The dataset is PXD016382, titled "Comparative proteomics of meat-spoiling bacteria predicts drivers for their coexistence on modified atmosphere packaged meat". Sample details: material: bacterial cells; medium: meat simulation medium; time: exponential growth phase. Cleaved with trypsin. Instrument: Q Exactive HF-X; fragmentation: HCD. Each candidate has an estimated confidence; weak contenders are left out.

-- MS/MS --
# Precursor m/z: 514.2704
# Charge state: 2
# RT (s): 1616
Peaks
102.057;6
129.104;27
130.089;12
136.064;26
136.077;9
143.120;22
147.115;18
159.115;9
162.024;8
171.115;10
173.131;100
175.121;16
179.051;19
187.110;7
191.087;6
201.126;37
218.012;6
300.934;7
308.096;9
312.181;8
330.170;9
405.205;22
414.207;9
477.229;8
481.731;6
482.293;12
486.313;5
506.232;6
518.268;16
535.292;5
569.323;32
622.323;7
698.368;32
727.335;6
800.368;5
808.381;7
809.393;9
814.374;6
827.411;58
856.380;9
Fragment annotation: 102.057 (immonium E), 143.120 (int(GI-CO)), 171.115 (int(GI)), 173.131 (a2), 175.121 (y1), 201.126 (b2), 312.181 (y2), 330.170 (b3), 405.205 (y7-H2O^2+), 414.207 (y7^2+), 482.293 (y4), 569.323 (y5), 698.368 (y6), 809.393 (y7-H2O), 827.411 (y7)
Peptide call: SLEESGIHR [high]
Modified residues: none; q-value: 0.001; From protein: Redox-sensing transcriptional repressor Rex (rex, A0AAW9K346); Protein's organism: Carnobacterium maltaromaticum; Measured neutral mass: 1026.526 Da